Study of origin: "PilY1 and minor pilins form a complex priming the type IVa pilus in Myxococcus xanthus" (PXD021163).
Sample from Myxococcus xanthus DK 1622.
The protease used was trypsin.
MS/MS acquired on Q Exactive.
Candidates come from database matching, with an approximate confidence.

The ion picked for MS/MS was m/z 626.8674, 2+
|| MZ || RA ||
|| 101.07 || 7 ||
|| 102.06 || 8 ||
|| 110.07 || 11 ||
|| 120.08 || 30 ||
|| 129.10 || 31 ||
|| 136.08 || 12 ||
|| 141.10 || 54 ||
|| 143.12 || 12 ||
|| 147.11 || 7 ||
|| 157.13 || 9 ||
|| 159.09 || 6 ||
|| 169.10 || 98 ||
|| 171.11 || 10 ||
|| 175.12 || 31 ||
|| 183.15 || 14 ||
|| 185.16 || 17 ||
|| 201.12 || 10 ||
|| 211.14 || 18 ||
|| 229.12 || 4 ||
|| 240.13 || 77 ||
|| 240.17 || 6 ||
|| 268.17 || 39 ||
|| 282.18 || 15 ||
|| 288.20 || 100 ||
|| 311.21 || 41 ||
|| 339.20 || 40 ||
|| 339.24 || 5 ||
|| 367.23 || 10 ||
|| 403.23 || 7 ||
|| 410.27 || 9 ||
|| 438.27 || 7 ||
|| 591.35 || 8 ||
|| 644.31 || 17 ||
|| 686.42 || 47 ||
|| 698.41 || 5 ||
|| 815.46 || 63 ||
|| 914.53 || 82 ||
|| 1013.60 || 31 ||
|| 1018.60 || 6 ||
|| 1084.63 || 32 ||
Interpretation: APAVVEGLLDLR (0.99)
Modified residues: none | Chemical formula: C56H97N15O17 | Calculated mass: 1251.7187 Da | Precursor error: +1.2 ppm | Explained intensity: 79% | Backbone bonds with an ion: 9 of 11 | Order not fixed by the main ion series: G7-L9
Ions assigned: 175.12: y1, 288.20: y2, 403.23: y3, 686.42: y6, 815.46: y7, 914.53: y8, 1013.60: y9, 1084.63: y10, 591.35: y11 2+, 169.10: b2, 240.13: b3, 339.20: b4, 438.27: b5, 141.10: a2, 311.21: a4, 410.27: a5, 143.12: int. AV-CO, 171.11: int. AV, 201.12: int. VE-CO, 229.12: int. VE, 268.17: int. PAV, 367.23: int. PAVV, 102.06: imm(E)